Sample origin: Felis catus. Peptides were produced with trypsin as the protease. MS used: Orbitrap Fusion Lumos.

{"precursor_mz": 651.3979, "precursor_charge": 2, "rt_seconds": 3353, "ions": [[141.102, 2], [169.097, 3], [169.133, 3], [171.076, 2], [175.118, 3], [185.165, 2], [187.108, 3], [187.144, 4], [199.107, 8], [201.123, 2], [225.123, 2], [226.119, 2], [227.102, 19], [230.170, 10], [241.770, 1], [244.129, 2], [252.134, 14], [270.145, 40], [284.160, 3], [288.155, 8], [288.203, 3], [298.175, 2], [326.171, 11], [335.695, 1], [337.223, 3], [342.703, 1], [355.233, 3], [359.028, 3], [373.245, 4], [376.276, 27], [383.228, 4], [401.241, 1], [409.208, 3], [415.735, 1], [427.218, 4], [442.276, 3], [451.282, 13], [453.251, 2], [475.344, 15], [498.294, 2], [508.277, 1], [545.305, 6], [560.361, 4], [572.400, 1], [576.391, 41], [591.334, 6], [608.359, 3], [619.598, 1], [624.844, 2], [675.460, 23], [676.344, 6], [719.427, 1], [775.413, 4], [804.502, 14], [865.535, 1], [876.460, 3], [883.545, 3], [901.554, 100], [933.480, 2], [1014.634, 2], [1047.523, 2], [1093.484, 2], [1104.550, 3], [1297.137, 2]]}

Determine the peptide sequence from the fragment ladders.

Neutral precursor mass: 1300.781 Da, from m/z 651.3979 at charge 2+.

Here is the y series, read from the C-terminus and starting from water plus a proton (19.018):
y1 376.276: +357.258 = K(+229.16)
y2 475.344: +99.068 = V
y3 576.391: +101.047 = T
y4 675.460: +99.069 = V
y5 804.502: +129.042 = E
y6 901.554: +97.052 = P
y7 1014.634: +113.080 = L/I
End of the y ladder to MH+: 287.15 = a gap consistent with M + R

b ladder as read from the N-terminus, with a proton (1.007) as the base:
b2 187.108: +186.101 = a gap consistent with S + V
b3 288.155: +101.047 = T
b4 401.241: +113.086 = L/I
b5 498.294: +97.053 = P

That gives [186.101 Da]TLPEVTVK(+229.16); these steps do not settle the rest. Any L could be I.

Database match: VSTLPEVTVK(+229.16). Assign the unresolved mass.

186.101 Da is VS, whose residues add up to 186.100.
Total: 1300.781 Da calculated, 1300.781 Da from the precursor.

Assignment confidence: very high
Fragment annotation: 376.276 y1+; 475.344 y2+; 576.391 y3+; 675.460 y4+; 804.502 y5+; 901.554 y6+; 451.282 y6++; 1014.634 y7+; 187.108 b2+; 288.155 b3+; 401.241 b4+; 498.294 b5+; 883.545 y6-H2O+; 442.276 y6-H2O++; 169.097 b2-H2O+; 270.145 b3-H2O+; 383.228 b4-H2O+; 373.245 a4+; 199.107 internal-PE-CO; 201.123 internal-VT; 227.102 internal-PE; 326.171 internal-PEV; 427.218 internal-PEVT; 230.170 intact tag